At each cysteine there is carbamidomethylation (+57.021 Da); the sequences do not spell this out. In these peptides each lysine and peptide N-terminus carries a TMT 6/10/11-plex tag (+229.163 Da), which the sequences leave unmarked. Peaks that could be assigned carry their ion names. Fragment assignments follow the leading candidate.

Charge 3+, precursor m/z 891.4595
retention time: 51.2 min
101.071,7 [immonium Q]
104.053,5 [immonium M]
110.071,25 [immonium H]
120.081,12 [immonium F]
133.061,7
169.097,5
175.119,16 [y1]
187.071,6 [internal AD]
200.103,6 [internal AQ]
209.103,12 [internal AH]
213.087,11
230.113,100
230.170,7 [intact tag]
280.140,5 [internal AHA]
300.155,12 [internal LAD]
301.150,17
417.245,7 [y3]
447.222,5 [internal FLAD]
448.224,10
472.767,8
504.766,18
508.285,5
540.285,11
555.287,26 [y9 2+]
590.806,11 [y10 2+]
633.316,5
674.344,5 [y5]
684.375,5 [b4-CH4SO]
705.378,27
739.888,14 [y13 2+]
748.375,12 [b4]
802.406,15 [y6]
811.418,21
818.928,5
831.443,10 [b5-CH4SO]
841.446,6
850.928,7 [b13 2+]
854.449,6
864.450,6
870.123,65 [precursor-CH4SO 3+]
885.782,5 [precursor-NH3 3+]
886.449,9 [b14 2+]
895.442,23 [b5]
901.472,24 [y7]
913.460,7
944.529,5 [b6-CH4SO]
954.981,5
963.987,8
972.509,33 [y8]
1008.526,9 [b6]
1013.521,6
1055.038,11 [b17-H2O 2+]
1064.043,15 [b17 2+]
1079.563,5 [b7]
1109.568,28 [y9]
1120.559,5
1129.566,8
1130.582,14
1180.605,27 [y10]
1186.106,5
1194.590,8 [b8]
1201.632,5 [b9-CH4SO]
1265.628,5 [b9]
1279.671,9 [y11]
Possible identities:
1. M[Oxidation]EELFLADAQVAHAVQQEIER (very high, 99%)
Modified residues: oxidation on M1
Formula: C113[13C]4H187N30[15N]O38S
Error: +3.3 ppm
Explained intensity: 61%
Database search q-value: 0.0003

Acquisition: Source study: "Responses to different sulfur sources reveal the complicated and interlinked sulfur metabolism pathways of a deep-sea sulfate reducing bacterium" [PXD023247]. Sample origin: Oceanidesulfovibrio marinus. Conditions of this sample: run type: fraction series; strain: CS1; material: cells. The digestion used trypsin. Mass spectrometer: Q Exactive Plus. Fragmentation method: HCD.